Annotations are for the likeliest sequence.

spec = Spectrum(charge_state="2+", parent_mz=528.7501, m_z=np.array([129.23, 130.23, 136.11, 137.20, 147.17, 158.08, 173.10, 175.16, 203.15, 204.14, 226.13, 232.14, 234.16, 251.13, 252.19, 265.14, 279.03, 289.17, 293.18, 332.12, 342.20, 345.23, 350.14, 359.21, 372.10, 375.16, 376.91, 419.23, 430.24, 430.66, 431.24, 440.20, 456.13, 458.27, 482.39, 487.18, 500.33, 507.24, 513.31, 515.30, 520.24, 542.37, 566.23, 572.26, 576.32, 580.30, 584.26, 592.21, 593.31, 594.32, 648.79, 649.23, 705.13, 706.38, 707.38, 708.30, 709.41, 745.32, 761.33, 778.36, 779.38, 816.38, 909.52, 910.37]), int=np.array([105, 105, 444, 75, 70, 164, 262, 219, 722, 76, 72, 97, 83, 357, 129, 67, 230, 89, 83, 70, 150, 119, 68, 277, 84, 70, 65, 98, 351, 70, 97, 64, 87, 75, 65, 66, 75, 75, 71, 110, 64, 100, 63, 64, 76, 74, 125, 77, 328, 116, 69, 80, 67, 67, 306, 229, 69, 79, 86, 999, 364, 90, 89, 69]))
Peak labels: 136.11 is immonium Y | 158.08 is y(1)-NH3 | 175.16 is y(1) | 251.13 is a(2) | 279.03 is b(2) | 332.12 is b(3)-H2O | 342.20 is y(3)-NH3 | 345.23 is y(6)-H2O²⁺ | 350.14 is b(3) | 359.21 is y(3) | 430.24 is y(4) | 576.32 is y(5)-NH3 | 593.31 is y(5) | 594.32 is y(5)+i | 707.38 is y(6) | 761.33 is y(7)-NH3 | 778.36 is y(7) | 779.38 is y(7)+i | 909.52 is y(8)
Likeliest peptide: FMANYAPSR
Reliability: 99%
Elemental formula: C47H69N13O13S
Calculated monoisotopic mass: 1055.4859 Da
Precursor error: -0.2 ppm
Explained intensity: 51%
Bond coverage: 7 of 8
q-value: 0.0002
From protein: Succinate dehydrogenase flavoprotein subunit (Tery_2474, Q111Z1)
Position in protein: 263-271
Measured neutral mass: 1055.486 Da
Order taken from the database: P7-S8

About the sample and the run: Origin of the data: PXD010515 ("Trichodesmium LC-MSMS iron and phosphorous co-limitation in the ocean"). Species sampled: Trichodesmium erythraeum IMS101. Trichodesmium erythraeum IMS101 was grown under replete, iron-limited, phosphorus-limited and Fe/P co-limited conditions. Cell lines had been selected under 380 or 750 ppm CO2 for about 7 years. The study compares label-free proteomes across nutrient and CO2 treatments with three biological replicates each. Conditions of this sample: strain: IMS101. The digest was prepared with trypsin. Run on Orbitrap Fusion. The fragment scans are low resolution (about ±0.5 m/z).